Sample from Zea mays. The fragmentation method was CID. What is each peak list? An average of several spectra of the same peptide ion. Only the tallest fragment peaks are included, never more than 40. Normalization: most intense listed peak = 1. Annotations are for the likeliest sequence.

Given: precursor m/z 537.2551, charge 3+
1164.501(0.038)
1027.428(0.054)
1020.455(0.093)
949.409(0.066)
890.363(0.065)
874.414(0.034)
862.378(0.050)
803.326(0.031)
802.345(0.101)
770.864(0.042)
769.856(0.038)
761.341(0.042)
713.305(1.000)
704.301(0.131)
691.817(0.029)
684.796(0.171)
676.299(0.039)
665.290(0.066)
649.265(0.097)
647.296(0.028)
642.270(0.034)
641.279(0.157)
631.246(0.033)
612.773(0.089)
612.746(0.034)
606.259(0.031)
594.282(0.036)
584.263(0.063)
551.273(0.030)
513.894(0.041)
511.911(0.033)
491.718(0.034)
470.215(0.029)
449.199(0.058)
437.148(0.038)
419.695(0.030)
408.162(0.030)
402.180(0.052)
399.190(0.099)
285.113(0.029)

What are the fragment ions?
399.190: y3+ +HDK
665.290: y5+ +EH
802.345: y6+ +H
949.409: y7+ +F
1020.455: y8+ +A
584.263: y9++ +F
612.773: y10++ +G
641.279: y11++ +G
684.796: y12++ +S
713.305: y13++ +G
769.856: y14++ +L
704.301: y13-H2O++
761.341: y14-NH3++

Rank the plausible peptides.
ALGSGGFAFHEHHDK
Estimated confidence: 99%

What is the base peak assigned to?
m/z 713.305 is y13++: the last 13 residues (GSGGFAFHEHHDK), charge 2+.

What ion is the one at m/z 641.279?
The peak at m/z 641.279 comes from y11++, that is, the last 11 residues (GGFAFHEHHDK), charge 2+.

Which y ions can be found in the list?
y3, y5, y6, y7, y8, y9, y10, y11, y12, y13 and y14.